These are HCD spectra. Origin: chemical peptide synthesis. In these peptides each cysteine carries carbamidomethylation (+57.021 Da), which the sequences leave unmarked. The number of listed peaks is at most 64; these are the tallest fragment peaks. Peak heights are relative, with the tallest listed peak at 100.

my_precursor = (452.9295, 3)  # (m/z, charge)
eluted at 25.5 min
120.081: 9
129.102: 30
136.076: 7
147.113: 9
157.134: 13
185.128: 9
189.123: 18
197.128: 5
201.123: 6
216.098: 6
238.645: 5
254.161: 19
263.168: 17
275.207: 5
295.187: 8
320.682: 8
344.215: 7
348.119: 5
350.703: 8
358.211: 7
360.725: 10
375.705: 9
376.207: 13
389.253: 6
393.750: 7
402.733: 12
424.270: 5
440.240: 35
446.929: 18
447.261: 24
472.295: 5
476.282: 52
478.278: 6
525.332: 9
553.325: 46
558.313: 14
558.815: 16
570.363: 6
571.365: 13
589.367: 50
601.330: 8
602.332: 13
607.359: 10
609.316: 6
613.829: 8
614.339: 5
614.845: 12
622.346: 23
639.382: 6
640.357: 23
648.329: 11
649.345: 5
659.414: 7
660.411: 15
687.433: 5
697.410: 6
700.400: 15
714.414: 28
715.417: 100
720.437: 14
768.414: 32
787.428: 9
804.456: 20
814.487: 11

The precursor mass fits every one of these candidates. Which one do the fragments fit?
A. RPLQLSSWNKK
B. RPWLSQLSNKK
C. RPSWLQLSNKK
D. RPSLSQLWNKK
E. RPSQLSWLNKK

Choice B, RPWLSQLSNKK. Matched fragment ions of the b and y series: 4 for A, 15 for B, 11 for C, 4 for D and 4 for E.

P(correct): 99%
Assignments:
ion	m/z
y_1-H2O	129.10
y_1	147.11
internal LS	201.12
internal SQ	216.10
y_4²⁺	238.65
b_2	254.16
y_2	275.21
y_5²⁺	295.19
b_5²⁺	320.68
y_6-NH3²⁺	350.70
b_6-H2O²⁺	375.71
y_3	389.25
y_7²⁺	402.73
b_3	440.24
precursor-H2O³⁺	446.93
precursor-H2O³⁺+i	447.26
y_4	476.28
a_4	525.33
b_4	553.33
y_5	589.37
b_5-H2O	622.35
b_5	640.36
y_6-NH3	700.40
b_6	768.41
y_7-NH3	787.43
y_7	804.46